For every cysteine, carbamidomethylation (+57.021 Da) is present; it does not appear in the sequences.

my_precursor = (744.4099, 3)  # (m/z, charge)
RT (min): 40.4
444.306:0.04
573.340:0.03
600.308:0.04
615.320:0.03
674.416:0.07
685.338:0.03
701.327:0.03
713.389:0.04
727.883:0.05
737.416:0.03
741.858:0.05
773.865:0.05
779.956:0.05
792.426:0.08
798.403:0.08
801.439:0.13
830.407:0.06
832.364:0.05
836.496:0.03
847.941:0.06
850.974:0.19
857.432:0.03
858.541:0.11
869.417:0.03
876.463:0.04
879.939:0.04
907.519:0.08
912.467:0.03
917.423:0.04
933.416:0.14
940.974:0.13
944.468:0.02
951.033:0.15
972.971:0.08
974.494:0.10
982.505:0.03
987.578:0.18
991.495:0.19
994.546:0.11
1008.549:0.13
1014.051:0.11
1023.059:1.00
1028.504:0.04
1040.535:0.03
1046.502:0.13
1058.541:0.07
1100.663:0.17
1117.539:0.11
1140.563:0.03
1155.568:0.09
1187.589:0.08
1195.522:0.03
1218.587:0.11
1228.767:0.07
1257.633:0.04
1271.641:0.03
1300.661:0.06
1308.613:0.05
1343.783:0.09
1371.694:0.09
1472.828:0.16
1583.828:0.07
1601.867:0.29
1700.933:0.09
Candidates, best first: {"SVGSSLVEEDKLELATELLAK": "99%"}
Mods: none; Chemical formula: C97H167N23O36; Theoretical neutral mass: 2230.1944 Da; Mass error: +6.0 ppm; Share of listed intensity explained: 52%; Protein: Phosphoglycerate kinase 1, chloroplastic (PGK1, Q9LD57); Taxon: Arabidopsis thaliana; Neutral mass: 2230.208 Da; Cleavage: one end was not made by the enzyme; Order not shown by the fragments: S1-V2, L14-A15, T16-K21
Interpreted peaks: y6 (674.416), y14-18^2 (792.426), y14^2 (801.439), y15^2 (850.974), y8 (858.541), y16^2 (907.519), y17^2 (951.033), y9 (987.578), y18^2 (994.546), y19-18^2 (1014.051), y19^2 (1023.059), y10 (1100.663), y11 (1228.767), y12 (1343.783), y13 (1472.828), y14 (1601.867), y15 (1700.933)

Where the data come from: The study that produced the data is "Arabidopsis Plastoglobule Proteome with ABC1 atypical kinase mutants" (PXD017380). The sample under study is from Arabidopsis thaliana. Recorded for this sample: strain: Col-0; time: 2.5 weeks growth; medium: soil, 16 hour photoperiod. Enzyme used for proteolysis: trypsin. Note that the instrument was Q Exactive.